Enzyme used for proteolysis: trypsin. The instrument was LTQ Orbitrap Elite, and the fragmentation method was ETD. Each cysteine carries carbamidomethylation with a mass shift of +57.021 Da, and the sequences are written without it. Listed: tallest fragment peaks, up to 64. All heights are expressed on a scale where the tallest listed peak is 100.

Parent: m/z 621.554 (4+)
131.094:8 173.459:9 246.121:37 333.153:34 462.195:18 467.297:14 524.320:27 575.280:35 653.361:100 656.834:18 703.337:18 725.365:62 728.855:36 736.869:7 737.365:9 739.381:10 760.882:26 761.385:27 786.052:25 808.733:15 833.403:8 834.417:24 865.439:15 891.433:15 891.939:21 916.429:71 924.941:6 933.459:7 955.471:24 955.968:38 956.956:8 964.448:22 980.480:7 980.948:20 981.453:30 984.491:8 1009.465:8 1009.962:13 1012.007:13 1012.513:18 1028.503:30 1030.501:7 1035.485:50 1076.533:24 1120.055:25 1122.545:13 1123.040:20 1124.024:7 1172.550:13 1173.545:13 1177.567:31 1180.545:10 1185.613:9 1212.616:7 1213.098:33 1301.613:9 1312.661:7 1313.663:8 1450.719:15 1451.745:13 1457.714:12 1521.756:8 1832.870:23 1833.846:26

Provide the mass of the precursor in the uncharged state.
Applying (m/z − 1.00728) × 4 yields 2482.187 Da.

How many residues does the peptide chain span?
21 amino acid residues.

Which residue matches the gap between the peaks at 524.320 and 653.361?
Observed 129.041, residue mass 129.043, matched to glutamate (E).

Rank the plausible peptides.
1. (-17.03)-QLKPGEDPYRQHAFNQLESDK	99%

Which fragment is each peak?
  833.403 y7
  131.094 z1
  246.121 z2
  333.153 z3
  462.195 z4
  575.280 z5
  703.337 z6
  964.448 z8
  1035.485 z9
  1172.550 z10
  728.855 z12^2
  916.429 z15^2
  980.948 z16^2
  1009.465 z17^2
  786.052 z20^3
  467.297 c4
  524.320 c5
  653.361 c6
  865.439 c8
  1028.503 c9
  1312.661 c11
  656.834 c11^2
  725.365 c12^2
  760.882 c13^2
  834.417 c14^2
  891.433 c15^2
  955.471 c16^2
  1012.007 c17^2
  1076.533 c18^2
  1120.055 c19^2
  1177.567 c20^2
  1173.545 z10+H
  1301.613 z11+H
  1457.714 z12+H
  761.385 c13^2 M+1
  891.939 c15^2 M+1
  955.968 c16^2 M+1
  981.453 z16^2 M+1
  1009.962 z17^2 M+1
  1012.513 c17^2 M+1
  1313.663 c11 M+1

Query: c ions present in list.
c4, c5, c6, c8, c9, c11, c12, c13, c14, c15, c16, c17, c18, c19 and c20.

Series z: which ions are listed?
z1, z2, z3, z4, z5, z6, z8, z9, z10, z12, z15, z16, z17 and z20.